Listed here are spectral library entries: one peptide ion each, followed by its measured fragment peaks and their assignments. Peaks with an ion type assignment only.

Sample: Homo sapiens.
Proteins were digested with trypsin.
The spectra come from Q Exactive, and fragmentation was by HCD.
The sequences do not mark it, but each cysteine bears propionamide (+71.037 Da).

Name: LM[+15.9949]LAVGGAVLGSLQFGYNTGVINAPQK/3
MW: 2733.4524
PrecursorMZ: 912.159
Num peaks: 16
228.133 18 internal AVG
258.145 20 y2-NH3
261.126 64 b2
372.226 100 y3
374.210 31 b3
443.262 28 y4
445.247 29 b4
544.317 19 b5
557.302 56 y5
670.389 55 y6
729.393 24 b8
826.488 51 y8
828.466 62 b9
927.528 25 y9
1261.657 66 y12
1408.727 31 y13
P(correct): 0.99

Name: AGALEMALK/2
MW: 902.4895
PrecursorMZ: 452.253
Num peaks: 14
84.045 10 imm E-H2O
84.081 21 imm K-NH3
86.097 100 imm L/I
101.071 9 a2
102.055 10 imm E
129.066 13 b2
129.102 21 y1-H2O
130.086 10 y1-NH3
147.113 19 y1
200.102 5 b3
260.197 6 y2
462.273 4 y4
591.321 7 y5
704.408 6 y6
P(correct): 0.99

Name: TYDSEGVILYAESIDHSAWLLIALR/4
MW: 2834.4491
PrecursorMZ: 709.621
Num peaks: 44
199.180 38 internal IL-CO
201.123 12 internal SI
207.113 13 internal YA-CO
217.082 10 internal SE
225.098 8 internal HS
227.175 21 internal IL
235.107 16 internal YA
237.123 86 a2
249.160 16 internal LY-CO
253.093 10 internal DH
265.118 21 b2
271.175 10 y2-NH3
274.103 10 internal SEG
277.154 13 internal LY
288.203 17 y2
359.240 66 y3
373.172 11 internal SEGV
380.145 16 b3
389.130 13 internal DSEG
472.324 98 y4
578.209 9 b5-H2O
585.408 100 y5
590.353 13 y10^2+
635.228 19 b6-H2O
698.491 46 y6
724.313 14 a7
734.299 33 b7-H2O
747.925 24 y13^2+
748.427 26 y13^2+ isotope
752.308 41 b7
803.444 17 y14-H2O^2+
838.960 11 y15-H2O^2+
847.379 19 b8-H2O
847.964 60 y15^2+
865.392 30 b8
920.490 11 y16-H2O^2+
929.496 67 y16^2+
955.610 36 y8
960.466 11 b9-H2O
978.476 11 b9
986.038 25 y17^2+
1042.641 66 y9
1179.701 32 y10
1294.727 43 y11
P(correct): 0.99

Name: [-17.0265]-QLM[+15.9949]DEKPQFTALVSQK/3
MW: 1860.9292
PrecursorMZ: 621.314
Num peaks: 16
129.102 100 y1-H2O
130.086 35 y1-NH3
147.113 54 y1
197.129 23 a2
258.142 17 y2-NH3
308.161 14 b3-CH4SO
362.203 41 y3
372.158 51 b3
461.273 25 y4
487.185 16 b4
574.357 27 y5
623.865 10 y11^2+
645.395 30 y6
746.444 24 y7
893.513 17 y8
1118.624 22 y10
P(correct): 0.99